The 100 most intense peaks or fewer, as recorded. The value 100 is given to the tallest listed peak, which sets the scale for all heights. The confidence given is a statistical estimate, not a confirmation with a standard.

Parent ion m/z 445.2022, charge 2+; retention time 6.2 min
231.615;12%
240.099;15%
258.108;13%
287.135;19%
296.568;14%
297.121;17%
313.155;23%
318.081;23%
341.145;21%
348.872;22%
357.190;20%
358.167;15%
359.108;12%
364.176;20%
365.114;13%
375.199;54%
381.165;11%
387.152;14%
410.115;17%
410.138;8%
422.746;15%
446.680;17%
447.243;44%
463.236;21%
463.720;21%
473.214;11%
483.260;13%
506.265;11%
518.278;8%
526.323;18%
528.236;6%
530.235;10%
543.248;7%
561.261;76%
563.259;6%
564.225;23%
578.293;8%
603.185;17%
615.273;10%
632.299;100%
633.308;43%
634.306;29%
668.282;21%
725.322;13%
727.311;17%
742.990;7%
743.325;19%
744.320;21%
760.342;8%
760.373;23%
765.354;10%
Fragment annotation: 375.199 = y3 +AER, 561.261 = y5 +DA, 632.299 = y6 +A, 258.108 = b2 +EQ, 287.135 = y2-NH3, 357.190 = y3-H2O, 543.248 = y5-H2O, 615.273 = y6-NH3, 743.325 = y7-NH3, 240.099 = b2-H2O, 387.152 = internal DAAE, 633.308 = y6 13C, 634.306 = y6 13C2
Match: EQADAAER (near certain)
Modified residues: none
Chemical formula: C34H56N12O16
Monoisotopic mass: 888.3937 Da
Matched intensity: 41%
Bond coverage: 3 of 7
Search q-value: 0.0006
Protein: FeaR-family transcriptional regulator (CCNA_00750, A0A0H3C670)
Stretches of unproven order: E1-Q2, D4-A5, A6-R8

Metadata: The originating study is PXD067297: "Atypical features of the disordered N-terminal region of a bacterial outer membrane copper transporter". Sample from Caulobacter vibrioides NA1000. Conditions of this sample: strain: NA1000; medium: PYE. Digestion: trypsin. Instrument for these spectra: timsTOF Pro.